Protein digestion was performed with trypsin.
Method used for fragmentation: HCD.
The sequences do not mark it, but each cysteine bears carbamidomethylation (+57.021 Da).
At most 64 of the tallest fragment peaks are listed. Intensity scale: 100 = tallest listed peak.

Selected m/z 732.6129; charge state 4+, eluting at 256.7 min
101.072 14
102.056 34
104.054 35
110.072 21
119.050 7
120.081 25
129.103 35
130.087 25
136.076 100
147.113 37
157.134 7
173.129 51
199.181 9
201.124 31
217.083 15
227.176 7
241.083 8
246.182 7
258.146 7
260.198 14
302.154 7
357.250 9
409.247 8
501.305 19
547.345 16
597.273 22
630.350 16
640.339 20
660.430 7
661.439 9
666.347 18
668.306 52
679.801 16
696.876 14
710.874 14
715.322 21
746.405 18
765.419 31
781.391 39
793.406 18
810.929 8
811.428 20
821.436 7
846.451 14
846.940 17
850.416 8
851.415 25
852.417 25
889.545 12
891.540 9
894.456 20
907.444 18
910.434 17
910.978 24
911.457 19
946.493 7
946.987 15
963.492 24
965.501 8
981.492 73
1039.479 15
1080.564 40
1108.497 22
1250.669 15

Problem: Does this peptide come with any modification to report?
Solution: No reportable modification.

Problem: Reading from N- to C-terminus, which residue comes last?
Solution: The residue is lysine (K).

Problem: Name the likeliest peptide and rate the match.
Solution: MPDGPVALEESYSAVMGIVSEVEQYVK, 99%

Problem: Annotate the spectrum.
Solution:
136.076 immonium Y
981.492 y8
668.306 b7
1080.564 y9
781.391 b8
147.113 y1
129.103 y1-H2O
104.054 immonium M
102.056 immonium E
765.419 y6
130.087 y1-NH3
963.492 y8-H2O
597.273 b6
1108.497 b11-H2O
894.456 y7
666.347 y5
910.434 b9
217.083 ES internal
1039.479 b10
1250.669 y11
101.072 immonium Q
810.929 y15-H2O²⁺
409.247 y3
302.154 AVM internal
246.182 y2
258.146 SAV internal

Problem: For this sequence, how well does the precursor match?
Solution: The theoretical value, m/z 732.6068, yields a relative error of +8.4 ppm.

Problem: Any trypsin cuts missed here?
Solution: None present.

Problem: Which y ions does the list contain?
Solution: y1, y2, y3, y5, y6, y7, y8, y9 and y11.